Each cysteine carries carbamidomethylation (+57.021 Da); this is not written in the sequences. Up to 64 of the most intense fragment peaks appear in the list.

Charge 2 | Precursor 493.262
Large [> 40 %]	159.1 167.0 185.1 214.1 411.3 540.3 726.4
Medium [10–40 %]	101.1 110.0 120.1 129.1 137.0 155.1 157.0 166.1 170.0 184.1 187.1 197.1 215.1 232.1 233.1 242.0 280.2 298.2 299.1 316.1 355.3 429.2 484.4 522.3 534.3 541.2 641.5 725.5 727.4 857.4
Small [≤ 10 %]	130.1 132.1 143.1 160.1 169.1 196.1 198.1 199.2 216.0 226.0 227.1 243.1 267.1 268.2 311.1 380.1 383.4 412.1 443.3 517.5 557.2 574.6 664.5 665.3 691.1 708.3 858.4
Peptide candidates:
- QMWEILR[+10.0083] (confidence 0.99)
PTMs: a heavy SILAC label on R7 | Formula: C38[13C]6H70N8[15N]4O11S | Matched intensity: 55% | Backbone bonds with an ion: 6 of 6 | Species: Homo sapiens | Precursor neutral mass: 984.509 Da | Residues the ladder does not order: none
Peak annotations:
  185.1 y1
  298.2 y2
  411.3 y3
  540.3 y4
  726.4 y5
  857.4 y6
  167.0 y1-H2O
  280.2 y2-H2O
  522.3 y4-H2O
  708.3 y5-H2O
  242.0 b2-H2O
  429.2 b3-NH3
  557.2 b4-H2O
  101.1 a1
  232.1 a2
  484.4 precursor-H2O 2+
  159.1 W immonium
  412.1 y3 isotope
  541.2 y4 isotope
  727.4 y5 isotope
  858.4 y6 isotope

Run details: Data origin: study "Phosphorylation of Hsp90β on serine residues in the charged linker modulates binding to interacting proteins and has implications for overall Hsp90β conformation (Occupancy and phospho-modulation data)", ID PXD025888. The sample was sourced from Homo sapiens. Recorded on Orbitrap Fusion. Fragment tolerance: 0.5 m/z.